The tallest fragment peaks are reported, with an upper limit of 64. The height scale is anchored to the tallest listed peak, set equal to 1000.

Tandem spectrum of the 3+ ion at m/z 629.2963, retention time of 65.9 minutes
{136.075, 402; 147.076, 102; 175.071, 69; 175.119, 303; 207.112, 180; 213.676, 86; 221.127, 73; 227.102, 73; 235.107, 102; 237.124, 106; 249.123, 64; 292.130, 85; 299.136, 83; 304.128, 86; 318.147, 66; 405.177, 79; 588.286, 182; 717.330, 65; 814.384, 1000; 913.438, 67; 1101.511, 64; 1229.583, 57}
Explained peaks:
175.119 y1 +R
588.286 y4 +FHE
717.330 y5 +E
814.384 y6 +P
913.438 y7 +V
1101.511 y9 +ST
1229.583 y11 +GA
175.071 b2 +SS
304.128 b3-H2O
405.177 b4-H2O
147.076 a2
207.112 internal SF-CO
221.127 internal FT-CO
227.102 internal PE
235.107 internal SF
249.123 internal FT
292.130 internal YAG
136.075 imm Y
Potential peptides:
- SSFTYAGASTVPEFHER (0.99)
Modified residues: none
Formula: C84H120N22O28
Calculated mass: 1884.8642 Da
Precursor mass error: +1.5 ppm
Share of listed intensity explained: 90%
Bonds covered: 8 of 16
Residues the ladder does not order: F3-A6, G7-A8, S9-T10, F14-E16

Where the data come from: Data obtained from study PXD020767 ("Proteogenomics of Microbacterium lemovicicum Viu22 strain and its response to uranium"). The sample analysed here came from Microbacterium sp. LEw-1055. Sample conditions: strain: Viu22. Protease for the digest: trypsin. For these measurements the instrument was Q Exactive HF.